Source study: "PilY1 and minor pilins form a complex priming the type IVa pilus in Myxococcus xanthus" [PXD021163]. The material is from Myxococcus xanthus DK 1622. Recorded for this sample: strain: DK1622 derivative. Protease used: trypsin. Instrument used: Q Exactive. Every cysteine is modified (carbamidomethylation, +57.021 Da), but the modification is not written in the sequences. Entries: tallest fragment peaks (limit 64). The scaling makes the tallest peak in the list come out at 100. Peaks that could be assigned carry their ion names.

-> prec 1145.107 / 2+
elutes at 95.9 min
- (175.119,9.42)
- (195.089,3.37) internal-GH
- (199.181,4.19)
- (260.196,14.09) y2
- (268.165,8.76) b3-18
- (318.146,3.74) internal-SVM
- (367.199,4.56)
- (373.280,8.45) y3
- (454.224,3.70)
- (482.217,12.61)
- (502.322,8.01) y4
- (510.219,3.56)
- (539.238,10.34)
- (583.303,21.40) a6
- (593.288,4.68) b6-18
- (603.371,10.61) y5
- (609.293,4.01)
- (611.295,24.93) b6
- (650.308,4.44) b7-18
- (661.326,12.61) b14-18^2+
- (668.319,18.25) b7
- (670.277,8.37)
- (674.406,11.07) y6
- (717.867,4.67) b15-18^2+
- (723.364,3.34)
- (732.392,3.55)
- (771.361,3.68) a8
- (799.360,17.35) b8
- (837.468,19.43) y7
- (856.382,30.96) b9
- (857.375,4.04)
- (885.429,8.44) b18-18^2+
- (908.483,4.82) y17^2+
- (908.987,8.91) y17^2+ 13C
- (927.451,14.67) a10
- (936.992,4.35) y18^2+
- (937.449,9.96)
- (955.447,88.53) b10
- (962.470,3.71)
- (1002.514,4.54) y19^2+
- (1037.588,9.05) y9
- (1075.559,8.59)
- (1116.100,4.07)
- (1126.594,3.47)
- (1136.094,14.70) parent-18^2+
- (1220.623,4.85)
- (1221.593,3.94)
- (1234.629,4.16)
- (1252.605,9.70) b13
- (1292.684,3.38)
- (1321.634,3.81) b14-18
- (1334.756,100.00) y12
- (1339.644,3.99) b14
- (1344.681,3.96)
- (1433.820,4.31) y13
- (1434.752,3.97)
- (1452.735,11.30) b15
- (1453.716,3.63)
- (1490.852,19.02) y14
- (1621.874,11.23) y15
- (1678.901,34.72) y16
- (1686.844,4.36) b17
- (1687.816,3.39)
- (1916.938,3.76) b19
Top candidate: VSVMGHGMGVPSISIYATELIK
Probability correct: 99%
Also possible: n/a
Modifications: none | Elemental formula: C102H169N25O30S2 | Matched intensity: 82% | Source protein: Purine nucleoside phosphorylase DeoD-type (deoD, Q1D9Z7) | Location: 58-79 | Organism: Myxococcus xanthus | Precursor neutral mass: 2288.199 Da | Residues whose order the peaks leave open: V1-V3, P11-I13, I21-K22